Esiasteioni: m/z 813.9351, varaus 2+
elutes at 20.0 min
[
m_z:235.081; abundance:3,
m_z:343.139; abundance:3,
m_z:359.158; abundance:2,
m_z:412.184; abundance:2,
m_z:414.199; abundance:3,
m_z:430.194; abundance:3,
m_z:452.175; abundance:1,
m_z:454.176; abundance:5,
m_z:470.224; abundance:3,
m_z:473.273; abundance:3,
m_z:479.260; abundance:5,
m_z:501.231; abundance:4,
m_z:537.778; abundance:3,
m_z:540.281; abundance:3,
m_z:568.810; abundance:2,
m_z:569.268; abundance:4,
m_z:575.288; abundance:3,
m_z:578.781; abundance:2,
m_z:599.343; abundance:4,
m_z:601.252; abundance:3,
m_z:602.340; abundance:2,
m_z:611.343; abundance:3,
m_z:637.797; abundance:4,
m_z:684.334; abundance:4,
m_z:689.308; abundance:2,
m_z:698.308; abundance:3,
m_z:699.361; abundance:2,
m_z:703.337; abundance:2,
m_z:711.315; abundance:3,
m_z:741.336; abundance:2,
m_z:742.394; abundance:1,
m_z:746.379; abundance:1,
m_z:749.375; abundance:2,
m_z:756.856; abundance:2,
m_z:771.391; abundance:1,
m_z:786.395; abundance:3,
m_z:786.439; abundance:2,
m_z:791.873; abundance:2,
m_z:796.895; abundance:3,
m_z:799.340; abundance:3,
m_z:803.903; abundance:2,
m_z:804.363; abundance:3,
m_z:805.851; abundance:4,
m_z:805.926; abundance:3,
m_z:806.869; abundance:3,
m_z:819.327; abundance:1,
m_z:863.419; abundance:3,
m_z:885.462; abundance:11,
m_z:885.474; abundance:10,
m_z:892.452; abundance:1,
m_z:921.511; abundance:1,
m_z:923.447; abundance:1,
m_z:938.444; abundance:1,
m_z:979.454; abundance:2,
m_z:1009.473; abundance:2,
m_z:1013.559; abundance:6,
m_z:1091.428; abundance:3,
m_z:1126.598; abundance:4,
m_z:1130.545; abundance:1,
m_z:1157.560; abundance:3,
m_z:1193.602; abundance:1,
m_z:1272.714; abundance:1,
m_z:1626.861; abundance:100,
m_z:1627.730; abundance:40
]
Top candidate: SGVDAAIKPGNTLPMR
Confidence in the match: about even
Competing matches: none found
Measured neutral mass: 1625.856 Da
Fragment ions: 359.16 [b4]; 412.18 [b5-H2O]; 430.19 [b5]; 501.23 [b6]; 599.34 [y11 2+]; 885.46 [y8]; 1013.56 [y9]; 1626.86 [p]

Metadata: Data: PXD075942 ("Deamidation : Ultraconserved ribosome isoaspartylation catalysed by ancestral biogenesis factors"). Biological source: Escherichia coli. The protein sample was treated with trypsin for digestion. Note that the instrument was timsTOF Pro 2.